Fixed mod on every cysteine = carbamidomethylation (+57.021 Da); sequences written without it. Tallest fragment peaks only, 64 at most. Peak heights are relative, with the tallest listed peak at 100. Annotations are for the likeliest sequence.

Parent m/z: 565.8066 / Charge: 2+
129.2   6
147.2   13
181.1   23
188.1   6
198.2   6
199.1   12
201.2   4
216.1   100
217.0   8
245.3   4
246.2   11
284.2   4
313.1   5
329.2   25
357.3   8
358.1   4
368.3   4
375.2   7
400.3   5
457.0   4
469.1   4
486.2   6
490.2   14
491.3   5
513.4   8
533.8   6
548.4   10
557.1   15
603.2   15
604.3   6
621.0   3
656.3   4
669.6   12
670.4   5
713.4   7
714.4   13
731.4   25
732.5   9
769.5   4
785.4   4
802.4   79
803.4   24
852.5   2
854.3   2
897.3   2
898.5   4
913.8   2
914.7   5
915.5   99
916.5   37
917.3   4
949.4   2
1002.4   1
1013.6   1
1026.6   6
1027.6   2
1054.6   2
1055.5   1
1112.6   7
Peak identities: 129.2 = y1-H2O | 147.2 = y1 | 188.1 = a2 | 198.2 = b2-H2O | 199.1 = b2-NH3 | 216.1 = b2 | 246.2 = y2 | 329.2 = b3 | 357.3 = y6-H2O++ or y3-H2O | 375.2 = y3 | 400.3 = b4 | 490.2 = y4 | 491.3 = y4 isotope | 557.1 = precursor-H2O++ | 603.2 = y5 | 604.3 = y5 isotope | 713.4 = y6-H2O | 714.4 = y6-NH3 | 731.4 = y6 | 732.5 = y6 isotope | 785.4 = y7-NH3 | 802.4 = y7 | 803.4 = y7 isotope | 898.5 = y8-NH3 | 915.5 = y8 | 916.5 = y8 isotope | 1026.6 = y9-NH3 | 1027.6 = y9-NH3 isotope
Rank 1: SQLAQLDEVK, probability 99%
Modifications: none; Chemical formula: C48H83N13O18; Calculated mass: 1129.5979 Da; Share of listed intensity explained: 79%; Cleavages seen: 8 of 9; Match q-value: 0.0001; Source protein: Programmed cell death 6-interacting protein (pdcd6ip, A0A8M2B6D5); Protein positions: 556-565; Taxon: Danio rerio

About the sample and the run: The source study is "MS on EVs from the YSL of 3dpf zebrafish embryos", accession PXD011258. The sample analysed here came from Danio rerio. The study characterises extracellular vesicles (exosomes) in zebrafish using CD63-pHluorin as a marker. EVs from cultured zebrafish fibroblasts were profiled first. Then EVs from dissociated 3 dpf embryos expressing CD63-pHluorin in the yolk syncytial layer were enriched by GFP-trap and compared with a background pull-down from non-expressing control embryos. Sample details: material: extracellular vesicles. The digestion used trypsin. Acquisition details: instrument LTQ Orbitrap, fragmentation HCD. Low-resolution MS/MS; allow 0.5 m/z on fragment masses.